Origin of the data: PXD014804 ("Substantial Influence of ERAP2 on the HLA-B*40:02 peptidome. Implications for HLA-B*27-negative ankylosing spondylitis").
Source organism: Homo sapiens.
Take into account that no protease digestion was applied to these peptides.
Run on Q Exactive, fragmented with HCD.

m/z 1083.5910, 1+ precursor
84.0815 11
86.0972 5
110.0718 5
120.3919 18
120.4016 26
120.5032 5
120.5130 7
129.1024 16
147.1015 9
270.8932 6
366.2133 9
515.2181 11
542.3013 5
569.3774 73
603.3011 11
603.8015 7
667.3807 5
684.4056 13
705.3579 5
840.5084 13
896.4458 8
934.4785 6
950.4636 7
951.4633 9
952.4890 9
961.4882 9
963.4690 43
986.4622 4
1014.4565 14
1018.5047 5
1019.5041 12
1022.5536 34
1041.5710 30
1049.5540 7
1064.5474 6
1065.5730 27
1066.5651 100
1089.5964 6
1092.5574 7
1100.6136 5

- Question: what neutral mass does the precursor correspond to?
  Evaluating 1 × (m/z − 1.00728) gives 1082.584 Da.

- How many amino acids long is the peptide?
  9 amino acid residues.

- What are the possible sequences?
  - NERDPIRAL: confident

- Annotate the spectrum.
  569.38: y5
684.41: y6
840.51: y7
515.22: b4
952.49: b8
667.38: y6-NH3
934.48: b8-H2O
1065.57: prec-H2O
1066.57: prec-NH3
86.10: immonium L/I

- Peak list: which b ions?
  b4 and b8.

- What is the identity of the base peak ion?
  That peak, m/z 1066.5651, is prec-NH3: the whole peptide after loss of ammonia.

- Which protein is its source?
  E3 ISG15--protein ligase HERC5 (HERC5, Q9UII4), residues 984 to 992.

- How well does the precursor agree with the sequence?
  Calculated m/z: 1083.5905; error: +0.4 ppm.